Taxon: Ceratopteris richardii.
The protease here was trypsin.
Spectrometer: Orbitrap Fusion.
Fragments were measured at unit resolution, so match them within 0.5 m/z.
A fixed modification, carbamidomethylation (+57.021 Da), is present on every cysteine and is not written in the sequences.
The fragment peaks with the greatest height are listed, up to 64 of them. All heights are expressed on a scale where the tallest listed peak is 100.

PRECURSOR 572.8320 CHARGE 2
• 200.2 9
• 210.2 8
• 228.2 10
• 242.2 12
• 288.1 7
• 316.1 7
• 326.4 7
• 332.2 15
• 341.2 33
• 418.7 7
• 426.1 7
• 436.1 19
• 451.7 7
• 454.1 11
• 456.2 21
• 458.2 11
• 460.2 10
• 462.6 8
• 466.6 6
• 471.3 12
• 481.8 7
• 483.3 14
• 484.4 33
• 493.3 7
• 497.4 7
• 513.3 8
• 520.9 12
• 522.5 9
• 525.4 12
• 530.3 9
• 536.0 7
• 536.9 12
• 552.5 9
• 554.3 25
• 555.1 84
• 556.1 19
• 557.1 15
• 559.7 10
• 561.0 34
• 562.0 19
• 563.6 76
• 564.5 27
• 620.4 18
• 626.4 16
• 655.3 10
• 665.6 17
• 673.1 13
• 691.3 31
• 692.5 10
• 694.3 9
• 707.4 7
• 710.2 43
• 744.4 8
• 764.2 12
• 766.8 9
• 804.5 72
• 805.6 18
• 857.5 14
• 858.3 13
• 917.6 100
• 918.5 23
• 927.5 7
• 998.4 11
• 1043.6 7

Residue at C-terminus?
Lysine (K)

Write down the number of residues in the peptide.
Residues: 11.

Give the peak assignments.
200.2 → a2
210.2 → b2-H2O
228.2 → b2
341.2 → b3
497.4 → a5
525.4 → b5
563.6 → precursor-H2O++
620.4 → y6
626.4 → b6
691.3 → y7
804.5 → y8
805.6 → y8 isotope
917.6 → y9
918.5 → y9 isotope

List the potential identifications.
NIIIATGSEVK (99%)

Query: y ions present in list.
y6, y7, y8 and y9.

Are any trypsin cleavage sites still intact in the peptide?
The peptide contains none.